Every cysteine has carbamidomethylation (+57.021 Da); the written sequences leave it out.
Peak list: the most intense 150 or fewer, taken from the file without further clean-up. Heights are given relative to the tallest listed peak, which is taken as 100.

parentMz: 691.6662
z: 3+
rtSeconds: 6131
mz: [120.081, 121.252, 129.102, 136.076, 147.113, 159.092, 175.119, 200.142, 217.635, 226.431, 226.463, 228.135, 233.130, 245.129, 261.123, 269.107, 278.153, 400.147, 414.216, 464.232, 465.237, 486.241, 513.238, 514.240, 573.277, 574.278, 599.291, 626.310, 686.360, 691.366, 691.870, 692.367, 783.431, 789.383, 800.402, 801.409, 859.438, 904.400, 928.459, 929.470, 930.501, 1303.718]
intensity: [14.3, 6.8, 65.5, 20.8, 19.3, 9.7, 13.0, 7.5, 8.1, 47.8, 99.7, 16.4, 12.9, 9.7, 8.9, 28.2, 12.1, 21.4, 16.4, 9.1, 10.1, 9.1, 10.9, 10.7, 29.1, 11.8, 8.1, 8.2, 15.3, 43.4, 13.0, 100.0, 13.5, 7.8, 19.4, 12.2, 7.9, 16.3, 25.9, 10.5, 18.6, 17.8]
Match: MHMILYDLQQNLSSSHR [90%]
Calculated monoisotopic mass: 2071.9932 Da | Matched intensity: 30% | Cleavages seen: 12 of 16 | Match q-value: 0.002 | Protein: Intermediate conductance calcium-activated potassium channel protein 4 (KCNN4, O15554)
What each peak is:
mz,ion
136.076,imm(Y)
175.119,y1
269.107,b2
400.147,b3
486.241,y4
513.238,b4
573.277,y5
574.278,y5 13C
626.310,b5
686.360,y6
789.383,b6
800.402,y7
801.409,y7 13C
904.400,b7
928.459,y8
929.470,y8 13C

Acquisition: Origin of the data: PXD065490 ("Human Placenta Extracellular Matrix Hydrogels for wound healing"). The sample derives from Homo sapiens. The peptides result from digestion with trypsin. Analysis was carried out on Orbitrap Exploris 480.